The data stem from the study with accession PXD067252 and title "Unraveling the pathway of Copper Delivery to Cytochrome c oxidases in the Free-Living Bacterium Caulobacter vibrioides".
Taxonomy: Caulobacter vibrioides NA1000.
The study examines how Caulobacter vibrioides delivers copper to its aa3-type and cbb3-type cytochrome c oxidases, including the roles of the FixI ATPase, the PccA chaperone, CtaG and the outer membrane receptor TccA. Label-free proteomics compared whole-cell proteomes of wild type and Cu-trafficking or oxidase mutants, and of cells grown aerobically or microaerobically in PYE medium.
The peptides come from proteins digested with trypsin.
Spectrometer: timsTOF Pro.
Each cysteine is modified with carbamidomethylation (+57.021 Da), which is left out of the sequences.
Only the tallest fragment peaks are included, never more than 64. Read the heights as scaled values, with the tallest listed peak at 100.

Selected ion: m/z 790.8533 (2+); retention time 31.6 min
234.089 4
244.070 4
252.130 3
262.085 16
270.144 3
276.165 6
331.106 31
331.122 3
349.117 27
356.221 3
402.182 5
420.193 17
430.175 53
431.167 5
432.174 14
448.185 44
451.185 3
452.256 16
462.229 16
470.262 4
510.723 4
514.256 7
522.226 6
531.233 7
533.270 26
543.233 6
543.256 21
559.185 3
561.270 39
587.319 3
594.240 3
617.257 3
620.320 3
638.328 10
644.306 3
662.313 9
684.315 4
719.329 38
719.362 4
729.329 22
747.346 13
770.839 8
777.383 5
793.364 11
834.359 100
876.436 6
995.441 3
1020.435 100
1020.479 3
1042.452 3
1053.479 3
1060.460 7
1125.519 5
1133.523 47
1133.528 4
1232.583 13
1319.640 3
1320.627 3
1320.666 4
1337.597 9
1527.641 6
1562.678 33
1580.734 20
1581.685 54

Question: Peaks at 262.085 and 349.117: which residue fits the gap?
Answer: The residue matching the gap of 87.032 is serine (S), residue mass 87.032.

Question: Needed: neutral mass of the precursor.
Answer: Using (m/z − 1.00728) × 2, the mass is 1579.692 Da.

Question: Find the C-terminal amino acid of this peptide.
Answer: Arginine, symbol R.

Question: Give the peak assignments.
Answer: a2 at 234.089 | b2 at 262.085 | y2 at 276.165 | b3-H2O at 331.106 | b3 at 349.117 | a4 at 420.193 | b4-H2O at 430.175 | b4 at 448.185 | y4 at 462.229 | y9++ at 510.723 | y5 at 533.270 | b5-H2O at 543.256 | b5 at 561.270 | y6-H2O at 644.306 | y6 at 662.313 | y7 at 719.329 | b6-H2O at 729.329 | b6 at 747.346 | y8 at 834.359 | y9 at 1020.435 | y10 at 1133.523 | y11 at 1232.583 | y12 at 1319.640

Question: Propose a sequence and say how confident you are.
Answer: CTSVLWN[+0.9840]GEAGETR (confidence 0.99)

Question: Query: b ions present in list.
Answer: b2, b3, b4, b5 and b6.

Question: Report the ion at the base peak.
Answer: m/z 834.359 is assigned as y8, that is, the last 8 residues (NGEAGETR), charge 1+.